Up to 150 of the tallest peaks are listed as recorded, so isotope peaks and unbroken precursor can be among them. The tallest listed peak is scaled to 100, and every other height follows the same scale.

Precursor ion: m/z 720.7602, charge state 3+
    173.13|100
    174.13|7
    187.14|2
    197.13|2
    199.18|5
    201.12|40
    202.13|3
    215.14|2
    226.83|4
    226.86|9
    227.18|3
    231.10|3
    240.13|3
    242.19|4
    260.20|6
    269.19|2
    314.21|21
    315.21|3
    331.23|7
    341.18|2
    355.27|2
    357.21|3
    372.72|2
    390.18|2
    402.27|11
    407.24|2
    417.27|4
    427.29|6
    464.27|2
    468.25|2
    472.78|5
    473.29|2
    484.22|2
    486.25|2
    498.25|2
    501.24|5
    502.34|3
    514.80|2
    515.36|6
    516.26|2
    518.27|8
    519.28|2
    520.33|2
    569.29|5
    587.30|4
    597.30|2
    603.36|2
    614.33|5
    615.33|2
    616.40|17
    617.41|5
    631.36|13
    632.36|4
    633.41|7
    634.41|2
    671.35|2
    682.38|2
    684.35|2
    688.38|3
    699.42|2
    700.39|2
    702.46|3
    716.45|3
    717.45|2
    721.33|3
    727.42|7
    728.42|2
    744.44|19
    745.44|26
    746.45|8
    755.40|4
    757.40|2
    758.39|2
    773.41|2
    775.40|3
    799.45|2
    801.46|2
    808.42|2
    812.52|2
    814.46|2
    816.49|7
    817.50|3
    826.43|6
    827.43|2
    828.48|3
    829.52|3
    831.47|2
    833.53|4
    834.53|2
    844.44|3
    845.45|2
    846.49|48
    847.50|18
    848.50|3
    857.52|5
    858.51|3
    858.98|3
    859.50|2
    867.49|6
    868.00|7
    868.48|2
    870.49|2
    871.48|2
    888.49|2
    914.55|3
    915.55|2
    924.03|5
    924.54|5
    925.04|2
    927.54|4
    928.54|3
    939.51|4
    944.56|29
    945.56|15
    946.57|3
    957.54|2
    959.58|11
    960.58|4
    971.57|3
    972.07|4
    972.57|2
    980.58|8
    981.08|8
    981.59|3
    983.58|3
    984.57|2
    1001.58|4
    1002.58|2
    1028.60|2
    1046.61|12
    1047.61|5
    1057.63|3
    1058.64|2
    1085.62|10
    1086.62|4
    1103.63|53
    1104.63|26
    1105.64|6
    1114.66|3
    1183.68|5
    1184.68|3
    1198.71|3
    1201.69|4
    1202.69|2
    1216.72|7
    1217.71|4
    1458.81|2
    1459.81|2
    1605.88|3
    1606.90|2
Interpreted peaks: a2 173.13, a2 M+1 174.13, internal-LT-CO 187.14, internal-LT-H2O 197.13, internal-IL-CO 199.18, b2 201.12, b2 M+1 202.13, internal-LT 215.14, internal-IL 227.18, internal-TE 231.10, y2-H2O 242.19, y2 260.20, b3 314.21, b3 M+1 315.21, y3 331.23, internal-LIK 355.27, internal-TLAA 357.21, internal-FNQ 390.18, y4 402.27, b4 427.29, b8-NH3++ 464.27, b8++ 472.78, internal-LIKF 502.34, y10-H2O++ 514.80, y5 515.36, internal-KFNQ 518.27, internal-KFNQ M+1 519.28, y6 616.40, y6 M+1 617.41, b6 702.46, y7 745.44, y7 M+1 746.45, b15-H2O++ 814.46, y8-H2O 828.48, y8 846.49, y8 M+1 847.50, y8 M+2 848.50, y16-NH3++ 858.98, y16++ 867.49, y16++ M+1 868.00, y17++ 924.03, y17++ M+1 924.54, y17++ M+2 925.04, b8-NH3 927.54, b8-NH3 M+1 928.54, b8 944.56, b8 M+1 945.56, b8 M+2 946.57, y9 959.58, y9 M+1 960.58, y18-H2O++ 971.57, y18-NH3++ 972.07, y18-NH3++ M+1 972.57, y18++ 980.58, y18++ M+1 981.08, y10-H2O 1028.60, y10 1046.61, y10 M+1 1047.61, b9 1057.63, b9 M+1 1058.64, y11-H2O 1085.62, y11-H2O M+1 1086.62, y11 1103.63, y11 M+1 1104.63, y11 M+2 1105.64, b10 1114.66, b11-H2O 1183.68, b11-H2O M+1 1184.68, y12-H2O 1198.71, b11 1201.69, b11 M+1 1202.69, y12 1216.72, y12 M+1 1217.71, y14 1458.81, y14 M+1 1459.81, y15 1605.88
Peptide matches:
1. SILIKFNQIGSLTETLAAIK: almost certain
Precursor mass error: +1.0 ppm
Backbone bonds with an ion: 16 of 19
Observed mass: 2159.259 Da
Termini: one end was not made by the enzyme
Order taken from the database: S1-I2, N7-Q8, I19-K20

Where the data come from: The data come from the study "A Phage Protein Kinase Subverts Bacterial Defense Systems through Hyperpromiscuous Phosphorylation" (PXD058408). The sample was sourced from Escherichia coli. Enzyme: trypsin. Fragmentation by HCD.